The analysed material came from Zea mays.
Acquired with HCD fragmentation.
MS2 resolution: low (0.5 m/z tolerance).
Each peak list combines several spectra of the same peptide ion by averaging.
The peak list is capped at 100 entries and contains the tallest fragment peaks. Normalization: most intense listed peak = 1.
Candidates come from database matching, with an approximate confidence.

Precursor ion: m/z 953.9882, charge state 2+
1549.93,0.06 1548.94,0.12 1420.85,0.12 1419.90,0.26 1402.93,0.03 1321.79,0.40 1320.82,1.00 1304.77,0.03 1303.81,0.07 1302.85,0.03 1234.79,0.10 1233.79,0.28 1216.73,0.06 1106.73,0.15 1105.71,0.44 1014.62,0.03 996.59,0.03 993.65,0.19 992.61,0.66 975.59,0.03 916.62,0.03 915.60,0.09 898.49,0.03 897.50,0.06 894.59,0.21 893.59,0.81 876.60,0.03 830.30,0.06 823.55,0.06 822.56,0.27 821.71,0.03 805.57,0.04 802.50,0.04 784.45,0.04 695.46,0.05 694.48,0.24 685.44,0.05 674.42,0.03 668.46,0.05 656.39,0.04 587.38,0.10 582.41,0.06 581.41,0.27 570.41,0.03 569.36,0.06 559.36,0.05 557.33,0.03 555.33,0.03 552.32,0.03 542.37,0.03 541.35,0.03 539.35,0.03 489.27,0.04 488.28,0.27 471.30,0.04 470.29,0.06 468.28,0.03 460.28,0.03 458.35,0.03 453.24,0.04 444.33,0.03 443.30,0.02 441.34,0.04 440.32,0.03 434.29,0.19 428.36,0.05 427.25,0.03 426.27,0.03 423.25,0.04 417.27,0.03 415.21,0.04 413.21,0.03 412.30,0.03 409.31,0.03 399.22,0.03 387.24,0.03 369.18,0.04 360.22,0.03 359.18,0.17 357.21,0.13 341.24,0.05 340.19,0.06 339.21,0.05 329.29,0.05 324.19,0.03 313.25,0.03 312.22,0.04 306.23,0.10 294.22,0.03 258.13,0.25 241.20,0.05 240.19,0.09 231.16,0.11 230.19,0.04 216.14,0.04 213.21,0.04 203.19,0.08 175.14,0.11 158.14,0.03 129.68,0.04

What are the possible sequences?
TEQEVSQLVAQLFQMR
Conf.: 0.99

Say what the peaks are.
158.14  y1-NH3
175.14  y1
203.19  a2
213.21  b2-H2O
231.16  b2
306.23  y2
359.18  b3
360.22  b3 M+1
417.27  y3-NH3
434.29  y3
460.28  a4
470.29  b4-H2O
488.28  b4
489.27  b4 M+1
559.36  a5
569.36  b5-H2O
581.41  y4
582.41  y4 M+1
587.38  b5
656.39  b6-H2O
674.42  b6
694.48  y5
695.46  y5 M+1
784.45  b7-H2O
802.50  b7
805.57  y6-NH3
822.56  y6
823.55  y6 M+1
876.60  y7-NH3
893.59  y7
894.59  y7 M+1
897.50  b8-H2O
915.60  b8
916.62  b8 M+1
975.59  y8-NH3
992.61  y8
993.65  y8 M+1
996.59  b9-H2O
1014.62  b9
1105.71  y9
1106.73  y9 M+1
1216.73  y10-NH3
1233.79  y10
1234.79  y10 M+1
1302.85  y11-H2O
1303.81  y11-NH3
1304.77  y11-NH3 M+1
1320.82  y11
1321.79  y11 M+1
1402.93  y12-NH3
1419.90  y12
1420.85  y12 M+1
1548.94  y13
1549.93  y13 M+1

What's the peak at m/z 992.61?
Peak at m/z 992.61, assigned y8: the last 8 residues (VAQLFQMR), charge 1+.